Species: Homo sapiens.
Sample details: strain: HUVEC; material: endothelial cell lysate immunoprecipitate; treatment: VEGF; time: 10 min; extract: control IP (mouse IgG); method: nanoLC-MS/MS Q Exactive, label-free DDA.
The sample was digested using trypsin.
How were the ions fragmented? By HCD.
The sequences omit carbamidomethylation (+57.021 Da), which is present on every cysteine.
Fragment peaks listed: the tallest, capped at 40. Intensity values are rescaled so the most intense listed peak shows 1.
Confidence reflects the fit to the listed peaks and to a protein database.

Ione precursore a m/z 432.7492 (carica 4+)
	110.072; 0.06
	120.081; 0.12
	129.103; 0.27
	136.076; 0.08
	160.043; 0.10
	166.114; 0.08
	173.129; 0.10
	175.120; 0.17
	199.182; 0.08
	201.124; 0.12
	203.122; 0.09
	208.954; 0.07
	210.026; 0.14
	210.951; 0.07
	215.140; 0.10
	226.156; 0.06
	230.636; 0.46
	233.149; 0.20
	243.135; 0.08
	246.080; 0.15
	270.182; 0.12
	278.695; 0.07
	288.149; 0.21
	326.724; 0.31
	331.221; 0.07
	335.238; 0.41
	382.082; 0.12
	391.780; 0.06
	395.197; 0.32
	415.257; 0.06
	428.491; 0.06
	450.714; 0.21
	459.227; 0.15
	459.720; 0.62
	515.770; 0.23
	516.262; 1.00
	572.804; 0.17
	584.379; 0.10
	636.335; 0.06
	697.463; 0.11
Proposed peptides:
1) KLKDVLLQ[Deamidated]VDDERR | confident, 99%
Mods: deamidation on Q8
Calculated mass: 1726.9577 Da
Explained intensity: 53%
Backbone bonds with an ion: 8 of 13
Source protein: Myosin-9 (MYH9, P35579)
Position in protein: 1843-1856
Taxon: Homo sapiens
Residues whose order the peaks leave open: K1-V5, V9-D10
Identified fragments: 166.114 y2++, 175.120 y1+, 215.140 int. LQ[Deamidated]-CO, 230.636 y3++, 243.135 int. LQ[Deamidated], 288.149 y4++, 331.221 y2+, 395.197 y6++, 428.491 precursor-NH3++++, 450.714 y7-H2O++, 459.720 y7++, 516.262 y8++, 572.804 y9++, 584.379 b5+, 697.463 b6+